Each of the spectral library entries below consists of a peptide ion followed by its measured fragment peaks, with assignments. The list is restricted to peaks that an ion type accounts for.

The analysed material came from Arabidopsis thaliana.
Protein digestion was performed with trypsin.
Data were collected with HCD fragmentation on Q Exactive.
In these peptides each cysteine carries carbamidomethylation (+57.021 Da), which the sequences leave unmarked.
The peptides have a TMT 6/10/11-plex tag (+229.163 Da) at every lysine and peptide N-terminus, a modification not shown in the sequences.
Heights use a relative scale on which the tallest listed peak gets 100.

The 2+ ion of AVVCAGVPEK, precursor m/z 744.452
230.174:90 = tag ion
273.217:18 = a1+
289.100:5 = internal CAG
301.212:54 = b1+
359.180:2 = internal VVC
372.287:16 = a2+
376.282:41 = y1+
388.172:4 = internal VCAG
400.283:51 = b2+
471.356:5 = a3+
499.353:25 = b3+
505.327:4 = y2+
584.371:2 = y3-H2O+
602.382:100 = y3+
631.397:6 = a4+
632.409:2 = a4+ isotope
659.385:14 = b4+
730.424:9 = b5+
758.474:10 = y5+
787.446:33 = b6+
829.520:8 = y6+
858.520:11 = a7+
886.517:19 = b7+
989.546:8 = y7+
1088.610:6 = y8+
Conf.: very strong, 99%

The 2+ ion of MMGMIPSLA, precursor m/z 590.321
157.100:11 = internal PS-CO
167.084:29 = internal PS-H2O
173.132:7 = internal SL-CO
183.153:3 = internal IP-CO
185.095:23 = internal PS
201.128:8 = internal SL
203.143:10 = y2+
211.148:4 = internal IP
230.174:24 = tag ion
280.170:11 = internal IPS-H2O
290.175:4 = y3+
298.182:4 = internal IPS
333.222:5 = a1+
361.215:11 = b1+
387.232:9 = y4+
492.259:10 = b2+
549.282:49 = b3+
652.331:35 = a4+
680.324:100 = b4+
765.414:15 = a5+
793.410:38 = b5+
959.495:8 = b7-H2O+
977.505:4 = b7+
Conf.: very strong, 99%